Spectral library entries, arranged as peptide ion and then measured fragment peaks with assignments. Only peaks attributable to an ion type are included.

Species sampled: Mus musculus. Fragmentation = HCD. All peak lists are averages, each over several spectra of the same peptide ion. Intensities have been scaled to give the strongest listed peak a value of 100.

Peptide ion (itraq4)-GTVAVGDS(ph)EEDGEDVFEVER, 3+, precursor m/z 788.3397
102.055	9	immonium E
120.081	10	immonium F
175.120	32	y1
277.118	7	internal FE
302.096	10	internal EDG
303.179	6	b2
304.161	25	y2
402.246	30	b3
403.234	10	y3
473.283	100	b4
532.271	22	y4
572.354	62	b5
629.373	8	b6
679.340	62	y5
744.396	7	b7
778.406	26	y6
813.425	6	b8-H3PO4
893.438	32	y7
942.482	9	b9-H3PO4
1079.494	11	y9
1194.544	15	y10
Probability correct: 0.99